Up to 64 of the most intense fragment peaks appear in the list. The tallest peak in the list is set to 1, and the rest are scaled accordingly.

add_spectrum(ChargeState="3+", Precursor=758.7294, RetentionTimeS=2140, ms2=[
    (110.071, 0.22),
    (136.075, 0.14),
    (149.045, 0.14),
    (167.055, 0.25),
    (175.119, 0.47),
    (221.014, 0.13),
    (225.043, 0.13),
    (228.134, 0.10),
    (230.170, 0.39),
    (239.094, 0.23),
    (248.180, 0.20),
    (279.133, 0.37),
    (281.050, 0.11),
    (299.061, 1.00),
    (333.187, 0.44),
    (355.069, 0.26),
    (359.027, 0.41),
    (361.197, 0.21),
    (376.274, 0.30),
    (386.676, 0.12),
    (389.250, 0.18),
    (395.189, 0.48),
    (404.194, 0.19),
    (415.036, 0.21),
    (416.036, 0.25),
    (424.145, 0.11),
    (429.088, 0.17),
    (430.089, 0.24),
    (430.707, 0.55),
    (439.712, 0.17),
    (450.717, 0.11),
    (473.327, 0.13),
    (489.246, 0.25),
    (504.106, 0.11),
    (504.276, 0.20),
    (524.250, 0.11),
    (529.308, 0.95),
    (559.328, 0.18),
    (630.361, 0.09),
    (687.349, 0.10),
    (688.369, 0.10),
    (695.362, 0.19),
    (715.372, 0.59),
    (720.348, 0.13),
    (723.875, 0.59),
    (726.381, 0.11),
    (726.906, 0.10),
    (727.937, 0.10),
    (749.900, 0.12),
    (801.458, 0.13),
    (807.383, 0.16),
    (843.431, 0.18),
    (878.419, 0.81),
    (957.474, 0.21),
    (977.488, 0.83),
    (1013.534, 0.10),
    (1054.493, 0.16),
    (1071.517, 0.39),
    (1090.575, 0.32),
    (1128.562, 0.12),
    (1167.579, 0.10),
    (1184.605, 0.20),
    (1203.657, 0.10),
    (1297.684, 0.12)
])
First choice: [TMT6plex]-FDNNSAVLLNNQGEPVGTR
Reliability: firm, 99%
Theoretical neutral mass: 2273.1603 Da; Precursor mass error: +2.7 ppm; Bonds covered: 12 of 18; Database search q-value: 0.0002; Source protein: Large ribosomal subunit protein uL14 (rplN, A0A6P1ZDW1); Location: 79-97; Protein's organism: Oceanidesulfovibrio marinus; Observed mass: 2273.166 Da; Order not fixed by the main ion series: F1-N4, G13-E14, P15-V16, G17-T18
Assigned peaks:
- y1, 175.119
- y3, 333.187
- y5, 529.308
- y7, 715.372
- y8, 843.431
- y9, 957.474
- y10, 1071.517
- y11, 1184.605
- y12, 1297.684
- b4, 720.348
- b5, 807.383
- b6, 878.419
- b7, 977.488
- b8, 1090.575
- b9, 1203.657
- y10-NH3, 1054.493
- y11-NH3, 1167.579
- tag ion, 230.170

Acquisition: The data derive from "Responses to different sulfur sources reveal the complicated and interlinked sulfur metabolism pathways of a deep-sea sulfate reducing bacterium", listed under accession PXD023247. The sample derives from Oceanidesulfovibrio marinus. The sample: run type: fraction series; strain: CS1; material: cells. Digest: trypsin. Instrument: Q Exactive Plus; fragmentation: HCD.